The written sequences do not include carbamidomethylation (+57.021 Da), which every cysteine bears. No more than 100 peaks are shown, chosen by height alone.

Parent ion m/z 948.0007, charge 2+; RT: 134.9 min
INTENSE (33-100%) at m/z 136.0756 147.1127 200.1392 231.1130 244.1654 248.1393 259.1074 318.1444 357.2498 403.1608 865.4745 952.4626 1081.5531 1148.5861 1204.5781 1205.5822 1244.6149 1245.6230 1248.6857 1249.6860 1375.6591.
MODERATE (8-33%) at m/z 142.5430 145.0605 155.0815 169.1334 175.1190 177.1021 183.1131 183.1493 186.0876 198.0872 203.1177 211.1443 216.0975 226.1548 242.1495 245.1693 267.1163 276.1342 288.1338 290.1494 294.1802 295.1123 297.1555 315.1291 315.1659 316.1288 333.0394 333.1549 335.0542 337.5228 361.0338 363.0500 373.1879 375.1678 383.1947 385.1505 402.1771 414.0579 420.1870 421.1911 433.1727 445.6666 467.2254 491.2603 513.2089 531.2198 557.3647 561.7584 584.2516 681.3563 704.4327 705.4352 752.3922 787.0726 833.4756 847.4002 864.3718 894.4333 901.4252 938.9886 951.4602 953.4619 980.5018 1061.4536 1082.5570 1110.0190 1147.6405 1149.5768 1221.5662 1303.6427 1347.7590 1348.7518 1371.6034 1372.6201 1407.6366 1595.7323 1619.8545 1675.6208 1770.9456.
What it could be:
- QFGSQVTENSIFSILPK | confident
Molecular formula: C86H135N21O27 | Matched intensity: 29% | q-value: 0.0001 | Protein match: Cysteine--tRNA ligase, cytoplasmic (cars1, A0A8C4EUS7) | Location: 290-306 | Taxon: Dicentrarchus labrax | Order not shown by the fragments: Q1-F2, E8-I11, S13-I14
Matched peaks:
  244.17 y2
  1248.69 y11
  147.11 y1
  259.11 b2-NH3
  248.14 a2
  357.25 y3
  1249.69 y11 isotope
  403.16 b4-NH3
  1347.76 y12
  938.99 precursor-H2O 2+
  531.22 b5-NH3
  704.43 y6
  226.15 y2-H2O
  1147.64 y10
  333.15 b3
  420.19 b4
  557.36 y5
  705.44 y6 isotope
  1348.75 y12 isotope
  276.13 b2
  1619.85 y15
  1061.45 b10-NH3
  315.17 int(SQV)
  245.17 y2 isotope
  402.18 b4-H2O
  297.16 int(SQV-H2O)

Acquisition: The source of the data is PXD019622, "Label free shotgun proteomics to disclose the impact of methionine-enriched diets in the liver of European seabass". The sample was sourced from Dicentrarchus labrax. Proteins were digested with trypsin. The peptides were measured on Q Exactive.